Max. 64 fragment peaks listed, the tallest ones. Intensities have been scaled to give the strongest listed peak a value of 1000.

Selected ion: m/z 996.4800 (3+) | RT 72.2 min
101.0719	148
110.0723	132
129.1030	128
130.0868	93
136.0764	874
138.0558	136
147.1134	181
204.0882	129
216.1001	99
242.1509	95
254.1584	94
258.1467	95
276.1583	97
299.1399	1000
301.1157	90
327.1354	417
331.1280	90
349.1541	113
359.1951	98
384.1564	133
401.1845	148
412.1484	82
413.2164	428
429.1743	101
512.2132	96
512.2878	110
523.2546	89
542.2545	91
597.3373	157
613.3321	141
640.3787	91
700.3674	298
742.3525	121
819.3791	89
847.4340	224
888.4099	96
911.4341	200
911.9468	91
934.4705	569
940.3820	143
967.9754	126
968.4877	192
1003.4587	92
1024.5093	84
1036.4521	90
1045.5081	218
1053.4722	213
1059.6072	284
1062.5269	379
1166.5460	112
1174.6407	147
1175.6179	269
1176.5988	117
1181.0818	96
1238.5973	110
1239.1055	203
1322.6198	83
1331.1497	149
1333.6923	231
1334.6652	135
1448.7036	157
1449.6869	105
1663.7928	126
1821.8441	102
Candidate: YYGQN[Deamidated]GQQILSASQDGTLQSFSTVHEK (0.98)
Formula: C129H195N35O47
Monoisotopic mass: 2986.3945 Da
Precursor mass error: +7.9 ppm
Share of listed intensity explained: 79%
From protein: WD repeat-containing protein 36 (WDR36, Q8NI36)
Location: 331-357
Neutral mass: 2986.418 Da
Residues the ladder does not order: G6-Q8, S11-A12, S13-Q14, G16-T17
Peak annotations: 101.07 -> imm. Q, 110.07 -> imm. H, 129.10 -> y1-H2O, 130.09 -> y1-NH3, 136.08 -> imm. Y, 147.11 -> y1, 216.10 -> SQ internal, 242.15 -> QI internal, 258.15 -> y2-H2O, 276.16 -> y2, 299.14 -> a2, 301.12 -> GQN[Deamidated] internal, 327.14 -> b2, 331.13 -> SQD internal, 349.15 -> YGQ internal, 359.20 -> LSAS internal, 384.16 -> b3, 413.22 -> y3, 429.17 -> QN[Deamidated]GQ internal, 512.21 -> b4, 512.29 -> y4, 523.25 -> y9-NH3²⁺, 613.33 -> y5, 700.37 -> y6, 847.43 -> y7, 911.43 -> y17²⁺, 934.47 -> y8, 940.38 -> b8, 967.98 -> y18²⁺, 1024.51 -> y19²⁺, 1036.45 -> b9-NH3, 1045.51 -> y9-NH3, 1053.47 -> b9, 1062.53 -> y9, 1166.55 -> b10, 1175.62 -> y10, 1181.08 -> y22²⁺, 1238.60 -> y23²⁺, 1239.11 -> y23²⁺ 13C, 1322.62 -> y25-NH3²⁺, 1331.15 -> y25²⁺, 1333.69 -> y12, 1448.70 -> y13, 1663.79 -> y15, 1821.84 -> y17

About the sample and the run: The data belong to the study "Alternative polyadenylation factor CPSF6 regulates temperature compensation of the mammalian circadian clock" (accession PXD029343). Taxonomy: Homo sapiens. Cells lysed in 4% SDS, reduced/alkylated, acetone-precipitated, LysC/trypsin digested, SDB-RPS StageTip cleanup; 120-min gradient on 50-cm C18 column, nanoLC 1200 coupled to Q Exactive HF-X, data-dependent top-15, label-free quantification. Recorded for this sample: strain: U-2 OS; material: cells. Protease used: trypsin. Tandem mass spectra were obtained by HCD.